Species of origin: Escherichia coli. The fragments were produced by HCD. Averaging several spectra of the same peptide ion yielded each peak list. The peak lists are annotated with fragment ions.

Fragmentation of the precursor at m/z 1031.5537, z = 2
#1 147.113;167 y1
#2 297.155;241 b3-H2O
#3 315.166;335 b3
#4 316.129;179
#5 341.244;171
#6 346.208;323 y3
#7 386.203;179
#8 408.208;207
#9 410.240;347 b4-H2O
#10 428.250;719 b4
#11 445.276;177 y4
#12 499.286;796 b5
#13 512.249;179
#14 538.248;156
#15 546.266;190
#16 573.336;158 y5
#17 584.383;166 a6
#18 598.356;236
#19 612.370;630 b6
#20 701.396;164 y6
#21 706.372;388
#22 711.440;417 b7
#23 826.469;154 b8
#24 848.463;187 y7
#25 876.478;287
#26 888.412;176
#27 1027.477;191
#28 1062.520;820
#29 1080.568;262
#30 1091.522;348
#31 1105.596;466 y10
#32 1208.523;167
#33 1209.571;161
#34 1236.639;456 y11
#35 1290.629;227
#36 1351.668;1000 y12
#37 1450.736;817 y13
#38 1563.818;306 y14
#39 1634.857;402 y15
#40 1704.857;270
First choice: ADKIAIVN[+0.9840]MGSLFQQVAQK
Match confidence: 0.99
PTMs: deamidation on N8
Molecular formula: C91H152N24O28S
Intensity explained: 64%
Bond coverage: 13 of 18
From protein: Chaperone protein Skp (skp, P0AEU7)
Location: 21-39
Species: Escherichia coli
Residues the ladder does not order: A1-K3, G10-L12, A17-Q18